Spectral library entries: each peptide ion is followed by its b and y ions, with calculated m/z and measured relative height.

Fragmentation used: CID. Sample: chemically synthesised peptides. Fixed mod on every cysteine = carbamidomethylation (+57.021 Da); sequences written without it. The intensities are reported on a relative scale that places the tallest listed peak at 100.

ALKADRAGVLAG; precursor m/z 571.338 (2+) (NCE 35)
185.128: 7.0 b2; 260.160: 4.0 y3; 313.223: 4.0 b3; 322.198: 1.0 y7 2+; 328.198: 1.0 b6 2+;
359.229: 2.0 y4; 363.716: 2.0 b7 2+; 384.261: 12.0 b4; 392.227: 5.0 b8 2+; 415.230: 1.0 y9 2+;
416.250: 1.0 y5; 441.761: 43.0 b9 2+; 479.277: 83.0 y10 2+; 487.287: 4.0 y6; 498.303: 65.0 b10 2+;
499.287: 36.0 b5; 533.822: 100.0 b11 2+; 535.819: 16.0 y11 2+; 643.389: 13.0 y7; 655.389: 11.0 b6;
726.426: 11.0 b7; 758.416: 19.0 y8; 783.447: 6.0 b8; 829.453: 55.0 y9; 882.516: 36.0 b9;
957.548: 13.0 y10; 995.600: 7.0 b10

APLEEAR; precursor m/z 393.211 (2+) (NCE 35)
169.097: 11.0 b2; 246.156: 11.0 y2; 282.181: 5.0 b3; 309.166: 15.0 y5 2+; 357.693: 100.0 y6 2+;
375.199: 15.0 y3; 411.224: 4.0 b4; 504.241: 21.0 y4; 540.266: 7.0 b5; 617.325: 36.0 y5;
714.378: 2.0 y6

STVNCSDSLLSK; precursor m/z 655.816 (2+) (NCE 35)
189.087: 2.0 b2; 234.145: 20.0 y2; 288.155: 5.0 b3; 347.229: 13.0 y3; 402.198: 10.0 b4;
455.221: 3.0 y8 2+; 460.313: 7.0 y4; 512.242: 12.0 y9 2+; 547.345: 18.0 y5; 562.229: 100.0 b5;
612.300: 4.0 y11 2+; 649.261: 1.0 b6; 662.372: 7.0 y6; 749.404: 36.0 y7; 764.288: 6.0 b7;
851.320: 2.0 b8; 909.435: 37.0 y8; 964.404: 7.0 b9; 1023.478: 91.0 y9; 1077.488: 15.0 b10;
1122.546: 21.0 y10; 1164.520: 5.0 b11

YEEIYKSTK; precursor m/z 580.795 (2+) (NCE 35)
248.160: 3.0 y2; 293.113: 45.0 b2; 335.193: 16.0 y3; 422.156: 35.0 b3; 434.742: 24.0 y7 2+;
463.287: 12.0 y4; 499.264: 13.0 y8 2+; 507.743: 9.0 b8 2+; 535.240: 11.0 b4; 626.351: 54.0 y5;
698.303: 5.0 b5; 739.435: 38.0 y6; 826.398: 1.0 b6; 868.477: 100.0 y7; 913.430: 3.0 b7;
997.520: 9.0 y8; 1014.478: 5.0 b8

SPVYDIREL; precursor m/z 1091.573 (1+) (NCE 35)
417.246: 12.0 y3; 530.330: 100.0 y4; 562.251: 5.0 b5; 645.357: 3.0 y5; 675.335: 3.0 b6;
808.420: 4.0 y6; 831.436: 16.0 b7; 907.488: 7.0 y7; 960.479: 16.0 b8; 1004.541: 2.0 y8

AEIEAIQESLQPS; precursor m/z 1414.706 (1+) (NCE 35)
627.335: 13.3 b6; 755.393: 20.0 b7; 884.436: 40.0 b8; 971.468: 33.3 b9; 972.500: 60.0 y9;
1084.552: 73.3 b10; 1101.542: 6.7 y10; 1212.611: 100.0 b11; 1214.626: 40.0 y11

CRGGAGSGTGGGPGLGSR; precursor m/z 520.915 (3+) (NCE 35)
262.151: 6.5 y2; 293.669: 51.6 y6 2+; 317.139: 9.7 b2; 319.172: 51.6 y3; 322.180: 19.4 y7 2+;
350.690: 12.9 y8 2+; 352.151: 6.5 b8 2+; 379.201: 38.7 y9 2+; 402.674: 25.8 b9 2+; 429.725: 19.4 y10 2+;
431.182: 32.3 b4; 432.257: 9.7 y4; 458.236: 12.9 y11 2+; 459.696: 29.0 b11 2+; 488.207: 54.8 b12 2+;
489.278: 25.8 y5; 501.752: 6.5 y12 2+; 502.219: 6.5 b5; 536.733: 9.7 b13 2+; 559.241: 3.2 b6;
565.781: 6.5 y14 2+; 586.331: 61.3 y6; 621.786: 25.8 b15 2+; 622.803: 22.6 y16 2+; 643.352: 100.0 y7;
646.273: 9.7 b7; 650.297: 9.7 b16 2+; 693.813: 3.2 b17 2+; 700.374: 54.8 y8; 703.294: 9.7 b8;
757.395: 35.5 y9; 804.342: 16.1 b9; 861.363: 6.5 b10; 918.385: 3.2 b11; 975.406: 9.7 b12

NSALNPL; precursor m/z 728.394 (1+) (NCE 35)
229.155: 8.0 y2; 273.119: 15.0 b3; 343.198: 20.0 y3; 386.203: 17.0 b4; 456.282: 3.0 y4;
500.246: 100.0 b5; 527.319: 3.0 y5; 597.299: 6.0 b6; 614.351: 2.0 y6

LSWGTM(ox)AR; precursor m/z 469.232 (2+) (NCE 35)
201.123: 10.0 b2; 246.156: 3.0 y2; 369.174: 100.0 y6 2+; 387.203: 2.0 b3; 393.191: 3.0 y3;
412.690: 6.0 y7 2+; 444.224: 3.0 b4; 494.239: 9.0 y4; 551.261: 32.0 y5; 737.340: 33.0 y6;
824.372: 6.0 y7

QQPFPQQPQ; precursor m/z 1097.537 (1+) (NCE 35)
354.177: 34.0 b3; 372.188: 2.0 y3; 501.246: 2.0 b4; 597.299: 62.0 y5; 598.298: 36.0 b5;
726.357: 7.0 b6; 744.367: 2.0 y6; 841.420: 100.0 y7; 854.416: 39.0 b7; 951.468: 3.0 b8;
969.479: 1.0 y8

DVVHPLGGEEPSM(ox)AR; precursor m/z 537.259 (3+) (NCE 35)
215.103: 5.0 b2; 246.156: 2.0 y2; 289.142: 49.0 y5 2+; 314.171: 2.0 b3; 353.663: 3.0 y6 2+;
393.191: 1.0 y3; 451.230: 3.0 b4; 452.730: 12.0 b9 2+; 475.206: 1.0 y9 2+; 480.223: 7.0 y4;
517.251: 100.0 b10 2+; 565.777: 2.0 b11 2+; 577.276: 67.0 y5; 580.274: 2.0 y11 2+; 609.293: 1.0 b12 2+;
648.804: 3.0 y12 2+; 661.367: 3.0 b6; 682.811: 3.0 b13 2+; 698.338: 22.0 y13 2+; 706.319: 5.0 y6;
718.388: 3.0 b7; 775.410: 2.0 b8; 904.452: 9.0 b9; 1033.495: 21.0 b10

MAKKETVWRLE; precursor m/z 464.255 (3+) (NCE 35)
148.060: 5.4 y1; 203.085: 5.4 b2; 261.145: 4.1 y2; 294.662: 4.1 b5 2+; 302.166: 4.1 y4 2+;
331.180: 2.7 b3; 345.186: 2.7 b6 2+; 351.700: 4.1 y5 2+; 394.720: 16.2 b7 2+; 417.246: 12.2 y3;
487.760: 2.7 b8 2+; 530.793: 16.2 y8 2+; 565.811: 8.1 b9 2+; 588.317: 6.8 b5; 594.840: 62.2 y9 2+;
603.325: 100.0 y4; 622.353: 18.9 b10 2+; 630.359: 74.3 y10 2+; 689.365: 2.7 b6; 702.393: 10.8 y5;
788.433: 2.7 b7; 803.441: 5.4 y6; 932.484: 4.1 y7; 1060.579: 1.4 y8

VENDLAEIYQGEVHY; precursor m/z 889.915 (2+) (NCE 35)
319.140: 17.0 y2; 343.161: 8.0 b3; 418.208: 13.0 y3; 458.188: 9.0 b4; 547.251: 12.0 y4;
569.264: 1.0 y9 2+; 571.272: 16.0 b5; 604.273: 69.0 y5; 642.309: 20.0 b6; 661.325: 2.0 y11 2+;
718.838: 2.0 y12 2+; 732.331: 34.0 y6; 771.352: 26.0 b7; 775.860: 9.0 y13 2+; 799.378: 37.0 b14 2+;
840.381: 3.0 y14 2+; 895.394: 42.0 y7; 1008.479: 82.0 y8; 1047.499: 27.0 b9; 1137.521: 100.0 y9;
1175.558: 35.0 b10; 1208.558: 89.0 y10; 1232.579: 12.0 b11; 1321.642: 13.0 y11; 1361.622: 10.0 b12;
1436.669: 5.0 y12; 1460.690: 9.0 b13; 1550.712: 4.0 y13